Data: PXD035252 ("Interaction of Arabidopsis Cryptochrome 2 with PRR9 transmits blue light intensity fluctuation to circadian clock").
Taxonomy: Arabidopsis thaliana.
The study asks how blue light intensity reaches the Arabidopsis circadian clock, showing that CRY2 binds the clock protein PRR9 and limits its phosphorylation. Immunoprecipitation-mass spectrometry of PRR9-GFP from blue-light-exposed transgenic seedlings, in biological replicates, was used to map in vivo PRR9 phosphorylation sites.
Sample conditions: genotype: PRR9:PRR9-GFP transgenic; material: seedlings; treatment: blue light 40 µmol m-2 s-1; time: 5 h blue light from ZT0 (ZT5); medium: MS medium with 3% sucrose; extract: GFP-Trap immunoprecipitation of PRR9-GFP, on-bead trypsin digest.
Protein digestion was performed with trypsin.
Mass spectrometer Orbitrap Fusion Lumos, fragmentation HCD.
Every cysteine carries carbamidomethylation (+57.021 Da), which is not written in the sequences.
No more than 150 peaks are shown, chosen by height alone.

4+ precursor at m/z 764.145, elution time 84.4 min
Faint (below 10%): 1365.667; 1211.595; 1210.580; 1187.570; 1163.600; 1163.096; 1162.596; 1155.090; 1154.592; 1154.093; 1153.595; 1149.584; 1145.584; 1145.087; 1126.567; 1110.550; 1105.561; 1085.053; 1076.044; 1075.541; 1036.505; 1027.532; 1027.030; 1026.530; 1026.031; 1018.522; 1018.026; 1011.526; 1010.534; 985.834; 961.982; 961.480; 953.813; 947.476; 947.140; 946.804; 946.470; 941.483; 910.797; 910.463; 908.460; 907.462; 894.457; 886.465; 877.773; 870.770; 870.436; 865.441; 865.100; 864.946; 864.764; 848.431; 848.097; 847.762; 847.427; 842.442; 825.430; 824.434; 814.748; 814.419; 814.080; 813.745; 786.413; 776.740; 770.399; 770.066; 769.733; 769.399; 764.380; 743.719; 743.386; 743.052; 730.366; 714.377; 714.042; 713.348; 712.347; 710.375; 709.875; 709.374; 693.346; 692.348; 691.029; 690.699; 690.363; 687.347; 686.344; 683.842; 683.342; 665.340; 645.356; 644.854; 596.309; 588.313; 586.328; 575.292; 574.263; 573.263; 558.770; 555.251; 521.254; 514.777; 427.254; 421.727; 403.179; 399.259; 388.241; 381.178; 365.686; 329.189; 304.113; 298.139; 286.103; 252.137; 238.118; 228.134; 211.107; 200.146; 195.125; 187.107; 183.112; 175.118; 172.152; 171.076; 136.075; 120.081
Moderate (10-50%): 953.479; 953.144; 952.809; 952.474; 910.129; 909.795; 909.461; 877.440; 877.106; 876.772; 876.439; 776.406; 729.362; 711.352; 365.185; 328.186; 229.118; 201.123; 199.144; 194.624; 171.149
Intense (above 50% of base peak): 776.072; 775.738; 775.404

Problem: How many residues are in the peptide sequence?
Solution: 28 residues long.

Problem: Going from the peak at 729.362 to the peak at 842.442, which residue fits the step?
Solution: That is a gap of 113.080, so it matches leucine or isoleucine (L/I) (residue mass 113.084).

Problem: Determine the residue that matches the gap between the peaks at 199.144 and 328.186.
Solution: Taking the difference yields 129.042, in agreement with glutamate (E), residue mass 129.043.

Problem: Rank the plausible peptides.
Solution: VVEVSTDPSAPSRPVDELFSVIPEDGRR
P(correct): 99%

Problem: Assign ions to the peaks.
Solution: 175.118 is y1, 388.241 is y3, 194.624 is y3++, 252.137 is y4++, 729.362 is y6, 365.185 is y6++, 842.442 is y7, 421.727 is y7++, 514.777 is y9++, 588.313 is y10++, 644.854 is y11++, 709.374 is y12++, 864.946 is y15++, 690.363 is y18+++, 714.042 is y19+++, 743.052 is y20+++, 1162.596 is y21++, 775.404 is y21+++, 813.745 is y22+++, 847.427 is y23+++, 876.439 is y24+++, 909.461 is y25+++, 952.474 is y26+++, 199.144 is b2, 328.186 is b3, 427.254 is b4, 711.352 is y6-H2O, 824.434 is y7-H2O, 1010.534 is y9-H2O, 1011.526 is y9-NH3, 1026.031 is y18-H2O++, 1026.530 is y18-NH3++, 1105.561 is y20-NH3++, 1153.595 is y21-H2O++, 1211.595 is y22-NH3++, 171.149 is a2, 399.259 is a4, 1018.522 is precursor+++, 187.107 is int. VS, 201.123 is int. VE-CO, 211.107 is int. VE-H2O, 229.118 is int. VE, 286.103 is int. STD-H2O, 304.113 is int. STD, 403.179 is int. VSTD, 555.251 is int. PEDGR, 120.081 is immonium F, 172.152 is a2 isotope, 195.125 is y3++ isotope, 200.146 is b2 isotope, 329.189 is b3 isotope, 365.686 is y6++ isotope, 645.356 is y11++ isotope, 690.699 is y18+++ isotope, 691.029 is y18+++ 2nd isotope, 709.875 is y12++ isotope, 710.375 is y12++ 2nd isotope, 714.377 is y19+++ isotope, 730.366 is y6 isotope, 743.386 is y20+++ isotope, 743.719 is y20+++ 2nd isotope, 775.738 is y21+++ isotope, 776.072 is y21+++ 2nd isotope, 776.406 is y21+++ 3rd isotope, 814.080 is y22+++ isotope, 814.419 is y22+++ 2nd isotope, 814.748 is y22+++ 3rd isotope, 825.430 is y7-H2O isotope, 847.762 is y23+++ isotope, 848.097 is y23+++ 2nd isotope, 848.431 is y23+++ 3rd isotope, 865.441 is y15++ isotope, 876.772 is y24+++ isotope, 877.106 is y24+++ 2nd isotope, 877.440 is y24+++ 3rd isotope, 909.795 is y25+++ isotope, 910.129 is y25+++ 2nd isotope, 910.463 is y25+++ 3rd isotope, 952.809 is y26+++ isotope, 953.144 is y26+++ 2nd isotope, 953.479 is y26+++ 3rd isotope, 1027.030 is y18-NH3++ isotope, 1027.532 is y18-NH3++ 2nd isotope, 1154.093 is y21-H2O++ isotope, 1154.592 is y21-H2O++ 2nd isotope, 1155.090 is y21-H2O++ 3rd isotope, 1163.096 is y21++ isotope, 1163.600 is y21++ 2nd isotope

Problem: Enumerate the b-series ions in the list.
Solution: b2, b3 and b4.